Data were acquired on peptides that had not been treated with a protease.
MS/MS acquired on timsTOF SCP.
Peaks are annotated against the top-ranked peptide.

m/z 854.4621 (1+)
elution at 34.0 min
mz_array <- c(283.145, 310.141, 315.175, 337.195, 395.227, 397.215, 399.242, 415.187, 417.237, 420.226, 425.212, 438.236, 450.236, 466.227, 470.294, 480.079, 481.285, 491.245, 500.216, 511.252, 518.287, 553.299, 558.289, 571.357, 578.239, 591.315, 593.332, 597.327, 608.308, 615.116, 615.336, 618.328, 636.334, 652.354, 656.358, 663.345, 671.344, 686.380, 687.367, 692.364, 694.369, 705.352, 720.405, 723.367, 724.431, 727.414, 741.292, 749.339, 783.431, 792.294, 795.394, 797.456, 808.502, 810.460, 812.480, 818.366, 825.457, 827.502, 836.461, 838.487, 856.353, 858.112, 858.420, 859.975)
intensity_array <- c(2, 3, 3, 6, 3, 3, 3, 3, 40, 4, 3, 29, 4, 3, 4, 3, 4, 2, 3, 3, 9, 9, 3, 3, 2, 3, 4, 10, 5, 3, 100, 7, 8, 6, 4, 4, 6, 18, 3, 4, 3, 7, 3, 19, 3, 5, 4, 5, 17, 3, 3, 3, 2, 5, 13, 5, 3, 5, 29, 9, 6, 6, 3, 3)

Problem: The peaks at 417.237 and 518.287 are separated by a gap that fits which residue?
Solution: The residue mass of threonine (T) is 101.048, which matches the gap of 101.050.

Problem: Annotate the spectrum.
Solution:
  417.237 y4
  518.287 y5
  615.336 y6
  686.380 y7
  783.431 y8
  337.195 b4
  438.236 b5
  636.334 b7
  723.367 b8
  597.327 y6-H2O
  420.226 b5-H2O
  618.328 b7-H2O
  705.352 b8-H2O
  836.461 p-H2O
  397.215 internal PTPT

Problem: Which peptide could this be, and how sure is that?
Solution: APAPTPTSL
How sure: confident, 99%

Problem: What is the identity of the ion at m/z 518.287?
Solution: m/z 518.287 is due to y5, that is, the last 5 residues (TPTSL), charge 1+.

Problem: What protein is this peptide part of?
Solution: Na(+)/H(+) exchange regulatory cofactor NHE-RF3 (PDZK1, Q5T2W1), residues 352 to 360; number of other genes with the same peptide: 1.